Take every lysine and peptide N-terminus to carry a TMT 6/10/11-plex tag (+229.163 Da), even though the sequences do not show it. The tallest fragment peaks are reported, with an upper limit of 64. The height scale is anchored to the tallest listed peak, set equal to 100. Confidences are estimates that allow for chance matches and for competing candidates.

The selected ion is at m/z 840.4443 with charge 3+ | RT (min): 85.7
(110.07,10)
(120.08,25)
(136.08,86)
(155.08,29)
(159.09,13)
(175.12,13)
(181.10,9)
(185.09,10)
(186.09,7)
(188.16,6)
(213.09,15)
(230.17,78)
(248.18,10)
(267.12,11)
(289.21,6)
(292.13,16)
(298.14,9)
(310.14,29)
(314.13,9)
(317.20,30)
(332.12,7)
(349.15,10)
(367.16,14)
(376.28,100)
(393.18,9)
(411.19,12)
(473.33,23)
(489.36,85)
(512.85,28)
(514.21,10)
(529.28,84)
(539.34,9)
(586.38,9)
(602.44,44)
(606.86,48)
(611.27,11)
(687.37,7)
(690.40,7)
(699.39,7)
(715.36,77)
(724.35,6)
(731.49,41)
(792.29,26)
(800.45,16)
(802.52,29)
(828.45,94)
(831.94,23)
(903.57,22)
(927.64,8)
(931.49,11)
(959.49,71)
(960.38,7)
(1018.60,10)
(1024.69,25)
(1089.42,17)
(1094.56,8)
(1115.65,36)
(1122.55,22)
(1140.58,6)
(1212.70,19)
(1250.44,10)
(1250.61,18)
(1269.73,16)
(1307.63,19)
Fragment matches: y1 = 376.28 | b5 = 828.45 | Imm-Y = 136.08 | y2 = 489.36 | b3 = 529.28 | whole tag = 230.17 | b4 = 715.36 | b6 = 959.49 | y9^2+ = 606.86 | y3 = 602.44 | y4 = 731.49 | y8 = 1115.65 | b1 = 317.20 | internal PPD = 310.14 | y5 = 802.52 | internal GP = 155.08 | b7 = 1122.55 | y6 = 903.57 | b9 = 1307.63 | y9 = 1212.70 | b8 = 1250.61 | y10 = 1269.73 | a5 = 800.45 | internal YQ = 292.13 | internal PD = 213.09 | internal GPPD = 367.16 | Imm-W = 159.09 | internal PPDT = 411.19 | internal PPDTAE = 611.27 | a6 = 931.49 | y7 = 1018.60 | internal YQG = 349.15 | internal PDTAE = 514.21 | internal PD-CO = 185.09 | internal PDT = 314.13 | a7 = 1094.56 | internal QG = 186.09 | a4 = 687.37 | a1 = 289.21
What it could be: {"SPDWLMYQGPPDTAEIIK": 0.99}
Elemental formula: C110[13C]8H181N23[15N]2O33S
Calculated mass: 2518.3183 Da
Mass error: -2.9 ppm
Backbone bonds with an ion: 16 of 17
Measured neutral mass: 2518.311 Da

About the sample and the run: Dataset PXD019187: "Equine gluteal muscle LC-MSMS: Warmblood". The sample was taken from Equus caballus. Recorded for this sample: strain: Warmblood; material: gluteus medius muscle; mixed groups: myofibrillar myopathy and control horses in one TMT10 set; extract: RIPA buffer protein extract, tryptic peptides. Cleavage enzyme: trypsin. Spectrometer: Q Exactive HF.